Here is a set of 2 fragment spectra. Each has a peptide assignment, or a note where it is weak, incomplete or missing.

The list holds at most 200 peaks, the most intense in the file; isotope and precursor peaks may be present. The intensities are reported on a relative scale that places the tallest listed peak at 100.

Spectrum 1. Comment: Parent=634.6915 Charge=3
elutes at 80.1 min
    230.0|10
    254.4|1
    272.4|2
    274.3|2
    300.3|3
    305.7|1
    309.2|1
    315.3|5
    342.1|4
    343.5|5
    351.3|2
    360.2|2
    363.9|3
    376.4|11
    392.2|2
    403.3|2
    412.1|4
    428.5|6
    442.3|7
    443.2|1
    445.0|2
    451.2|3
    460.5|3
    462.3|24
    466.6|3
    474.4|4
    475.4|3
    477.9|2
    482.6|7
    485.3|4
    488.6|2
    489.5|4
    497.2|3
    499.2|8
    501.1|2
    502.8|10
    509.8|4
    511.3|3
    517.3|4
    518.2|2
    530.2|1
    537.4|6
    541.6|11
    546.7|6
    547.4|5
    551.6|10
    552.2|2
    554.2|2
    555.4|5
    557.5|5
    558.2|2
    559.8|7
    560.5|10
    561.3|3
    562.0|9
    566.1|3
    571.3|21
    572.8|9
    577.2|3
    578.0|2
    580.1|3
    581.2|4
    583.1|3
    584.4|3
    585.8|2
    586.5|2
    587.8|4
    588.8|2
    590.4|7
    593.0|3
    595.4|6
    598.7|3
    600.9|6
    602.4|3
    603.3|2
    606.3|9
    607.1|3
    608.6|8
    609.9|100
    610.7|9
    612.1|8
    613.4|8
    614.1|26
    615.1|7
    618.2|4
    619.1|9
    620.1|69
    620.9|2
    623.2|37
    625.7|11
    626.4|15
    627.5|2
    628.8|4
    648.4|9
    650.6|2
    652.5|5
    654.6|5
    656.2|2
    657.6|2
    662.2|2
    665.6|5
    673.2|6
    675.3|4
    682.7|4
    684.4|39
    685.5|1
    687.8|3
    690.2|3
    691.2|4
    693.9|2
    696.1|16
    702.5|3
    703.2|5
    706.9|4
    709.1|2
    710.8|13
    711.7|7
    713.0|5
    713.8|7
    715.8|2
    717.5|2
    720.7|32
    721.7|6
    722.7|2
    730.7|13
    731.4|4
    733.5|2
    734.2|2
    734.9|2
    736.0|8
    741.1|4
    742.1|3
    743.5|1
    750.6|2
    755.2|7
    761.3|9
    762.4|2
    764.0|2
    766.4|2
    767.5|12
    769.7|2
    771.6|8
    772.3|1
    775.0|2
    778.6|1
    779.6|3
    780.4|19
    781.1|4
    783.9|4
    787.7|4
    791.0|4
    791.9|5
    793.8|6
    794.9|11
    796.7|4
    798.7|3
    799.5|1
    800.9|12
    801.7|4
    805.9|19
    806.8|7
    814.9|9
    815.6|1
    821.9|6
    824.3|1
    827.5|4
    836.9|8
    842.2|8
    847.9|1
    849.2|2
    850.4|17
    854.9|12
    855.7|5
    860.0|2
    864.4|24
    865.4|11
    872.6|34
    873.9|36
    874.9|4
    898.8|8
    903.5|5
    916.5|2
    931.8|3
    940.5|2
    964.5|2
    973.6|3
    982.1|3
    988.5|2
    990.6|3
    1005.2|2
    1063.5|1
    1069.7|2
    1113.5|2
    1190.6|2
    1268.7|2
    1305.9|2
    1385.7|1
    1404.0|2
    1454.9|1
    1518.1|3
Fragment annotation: no assignments
ID: unidentified
Neutral mass: 1901.053 Da

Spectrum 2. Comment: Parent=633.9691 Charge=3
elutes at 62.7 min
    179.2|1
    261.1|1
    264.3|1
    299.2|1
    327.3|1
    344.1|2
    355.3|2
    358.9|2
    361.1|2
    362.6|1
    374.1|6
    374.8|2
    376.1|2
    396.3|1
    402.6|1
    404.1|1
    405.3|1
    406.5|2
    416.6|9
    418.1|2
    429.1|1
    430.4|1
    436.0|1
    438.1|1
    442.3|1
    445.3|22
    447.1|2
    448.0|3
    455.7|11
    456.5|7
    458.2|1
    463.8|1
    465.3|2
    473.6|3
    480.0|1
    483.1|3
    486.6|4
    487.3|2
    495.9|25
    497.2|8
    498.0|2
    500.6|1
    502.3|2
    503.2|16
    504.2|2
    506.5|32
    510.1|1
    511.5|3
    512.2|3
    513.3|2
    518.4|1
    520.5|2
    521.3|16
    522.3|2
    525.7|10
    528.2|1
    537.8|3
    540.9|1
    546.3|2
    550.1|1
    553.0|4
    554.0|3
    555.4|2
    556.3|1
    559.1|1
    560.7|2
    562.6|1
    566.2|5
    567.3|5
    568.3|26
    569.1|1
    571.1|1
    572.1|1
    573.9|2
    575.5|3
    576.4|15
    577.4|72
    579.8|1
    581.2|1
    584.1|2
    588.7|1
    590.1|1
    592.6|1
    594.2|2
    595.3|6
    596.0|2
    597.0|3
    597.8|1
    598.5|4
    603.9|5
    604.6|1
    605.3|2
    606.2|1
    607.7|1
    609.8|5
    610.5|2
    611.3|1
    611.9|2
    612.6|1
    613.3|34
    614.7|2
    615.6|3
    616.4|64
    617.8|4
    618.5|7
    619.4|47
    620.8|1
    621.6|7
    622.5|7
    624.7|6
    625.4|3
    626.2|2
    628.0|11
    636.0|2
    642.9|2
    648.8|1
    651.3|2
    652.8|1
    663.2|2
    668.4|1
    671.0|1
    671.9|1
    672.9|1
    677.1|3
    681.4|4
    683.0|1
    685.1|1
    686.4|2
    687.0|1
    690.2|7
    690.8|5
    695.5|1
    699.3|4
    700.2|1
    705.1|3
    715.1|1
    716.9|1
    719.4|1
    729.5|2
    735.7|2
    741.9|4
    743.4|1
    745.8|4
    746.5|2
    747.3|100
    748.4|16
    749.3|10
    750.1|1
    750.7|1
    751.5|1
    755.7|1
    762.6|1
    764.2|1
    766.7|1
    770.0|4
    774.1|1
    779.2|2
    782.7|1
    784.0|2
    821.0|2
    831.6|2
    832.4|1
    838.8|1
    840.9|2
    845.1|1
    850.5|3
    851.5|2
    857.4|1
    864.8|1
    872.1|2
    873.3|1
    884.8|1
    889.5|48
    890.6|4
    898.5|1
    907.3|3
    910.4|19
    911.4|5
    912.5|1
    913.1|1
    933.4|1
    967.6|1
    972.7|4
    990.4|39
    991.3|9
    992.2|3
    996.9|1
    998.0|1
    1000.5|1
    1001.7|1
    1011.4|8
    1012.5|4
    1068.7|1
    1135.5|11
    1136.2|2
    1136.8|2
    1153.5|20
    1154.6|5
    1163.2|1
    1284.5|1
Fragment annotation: 521.3 (y3 +C(cam)WR); 749.3 (y5 +LD); 416.6 (y6 2+ +T(-h2o)); 889.5 (y7 +G); 445.3 (y7 2+); 990.4 (y8 +T); 495.9 (y8 2+); 1153.5 (y9 +Y); 577.4 (y9 2+); 642.9 (y10 2+ +M); 699.3 (y11 2+ +I); 503.2 (b3 +(tmt)-GTD); 616.4 (b4 +I); 747.3 (b5 +M); 910.4 (b6 +Y); 455.7 (b6 2+); 1011.4 (b7 +T); 506.5 (b7 2+); 576.4 (b9 2+ +GT(-h2o)); 1135.5 (y9-H2O); 568.3 (y9-H2O 2+); 525.7 (b8-H2O 2+); 628.0 (p-H2O 3+); 522.3 (y3 isotope); 748.4 (b5 isotope); 890.6 (y7 isotope); 911.4 (b6 isotope); 991.3 (y8 isotope); 1012.5 (b7 isotope); 1154.6 (y9 isotope)
ID: (tmt)-GTDIMYTGT(-h2o)LDC(cam)WR
Assignment confidence: 0.60
Other possibilities: (tmt)-GTDIMYT(-h2o)GTLDC(cam)WR [0.15]
The site of the modification is ambiguous.
Neutral mass: 1898.885 Da

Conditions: Organisms in this study: Homo sapiens and Mus musculus. Sample conditions: material: sorted blood reticulocytes; method: TMT multiplexed, SPS-MS3 with FAIMS; fraction: BPRP fraction 05. Proteolysis: trypsin. Fragmentation was carried out by CID. Low-resolution MS/MS; allow 0.5 m/z on fragment masses.